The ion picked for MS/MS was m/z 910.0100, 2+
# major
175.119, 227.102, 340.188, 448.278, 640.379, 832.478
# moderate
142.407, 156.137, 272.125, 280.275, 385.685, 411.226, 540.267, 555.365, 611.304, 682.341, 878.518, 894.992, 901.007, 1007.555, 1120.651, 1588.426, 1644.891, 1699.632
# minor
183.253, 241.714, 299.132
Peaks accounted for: y(1) = 175.119, y(5) = 555.365, y(8)++ = 448.278, y(12)++ = 640.379, y(16)++ = 832.478, b(2) = 227.102, b(3) = 340.188, b(4) = 411.226, b(5) = 540.267, b(6) = 611.304, b(7) = 682.341, b(16) = 1644.891, y(8)-NH3 = 878.518, y(9)-NH3 = 1007.555, y(10)-NH3 = 1120.651, prec-H2O++ = 901.007, int AEA = 272.125
Putative IDs:
- [Delta:H(2)C(2)]-EALAEAALESPRPALVR	fairly high
Mods: an acetaldehyde adduct on the N-terminus; Theoretical neutral mass: 1817.9999 Da; Error: +3.0 ppm; Matched intensity: 83%; Cleavages seen: 10 of 16; From protein: Na(+)/H(+) exchange regulatory cofactor NHE-RF1 (NHERF1, O14745); Location: 271-287; Order taken from the database: L8-E9, S10-R12, P13-V16

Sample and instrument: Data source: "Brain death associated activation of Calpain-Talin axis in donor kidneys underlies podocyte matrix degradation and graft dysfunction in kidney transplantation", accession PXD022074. Sample source (organism): Homo sapiens. Digestion enzyme: trypsin. MS instrument: Q Exactive HF.